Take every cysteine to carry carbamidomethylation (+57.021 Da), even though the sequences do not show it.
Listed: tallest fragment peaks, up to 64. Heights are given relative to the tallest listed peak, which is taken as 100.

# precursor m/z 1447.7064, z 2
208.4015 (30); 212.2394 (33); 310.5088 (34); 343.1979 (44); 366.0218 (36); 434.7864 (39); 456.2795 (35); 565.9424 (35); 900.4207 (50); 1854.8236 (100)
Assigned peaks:
mz,ion
1854.8236,y15
900.4207,y7
343.1979,internal IQT
456.2795,b5
Suggested sequence: LGLTAIQTQNPGFYYQQAAYYAQER
Match probability: 0.60
Could also be: n/a
Precursor neutral mass: 2893.398 Da

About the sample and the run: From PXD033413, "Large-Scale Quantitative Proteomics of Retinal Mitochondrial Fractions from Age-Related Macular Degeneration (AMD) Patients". organism=Homo sapiens. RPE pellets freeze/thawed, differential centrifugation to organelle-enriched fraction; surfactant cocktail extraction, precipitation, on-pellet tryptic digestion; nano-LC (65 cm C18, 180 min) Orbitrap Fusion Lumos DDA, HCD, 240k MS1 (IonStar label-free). Recorded for this sample: material: retinal pigment epithelium, organelle-enriched fraction; clinical group: no AMD (Minnesota Grading System stage 1). For digestion, trypsin was used. Recorded on Orbitrap Fusion Lumos.